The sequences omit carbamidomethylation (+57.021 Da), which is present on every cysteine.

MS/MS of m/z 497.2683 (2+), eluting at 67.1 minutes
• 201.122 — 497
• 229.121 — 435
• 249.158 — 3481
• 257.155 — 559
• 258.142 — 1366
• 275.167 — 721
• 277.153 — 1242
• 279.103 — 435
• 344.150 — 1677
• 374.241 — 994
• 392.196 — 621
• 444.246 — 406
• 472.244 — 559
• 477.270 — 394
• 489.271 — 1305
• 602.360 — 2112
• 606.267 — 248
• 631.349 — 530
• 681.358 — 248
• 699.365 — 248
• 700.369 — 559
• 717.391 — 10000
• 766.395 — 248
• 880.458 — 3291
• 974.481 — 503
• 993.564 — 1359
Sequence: LYDIDVQK (0.99)
Modifications: none
Theoretical neutral mass: 992.5179 Da
Precursor mass error: +4.2 ppm
Bond coverage: 6 of 7
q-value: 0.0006
Neutral mass: 992.522 Da
Peak annotations: 275.167 -> y(2) | 374.241 -> y(3) | 489.271 -> y(4) | 602.360 -> y(5) | 717.391 -> y(6) | 880.458 -> y(7) | 277.153 -> b(2) | 258.142 -> y(2)-NH3 | 472.244 -> y(4)-NH3 | 699.365 -> y(6)-H2O | 700.369 -> y(6)-NH3 | 249.158 -> a(2) | 229.121 -> int. DI | 344.150 -> int. DID

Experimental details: Species: Xenopus laevis. The sample: material: chromatin immunoprecipitate from sperm nuclei replicated in egg extract; extract: formaldehyde cross-linked chromatin immunoprecipitation, in-gel tryptic digest. Peptides were generated by digestion with trypsin. MS instrument: TripleTOF 4600.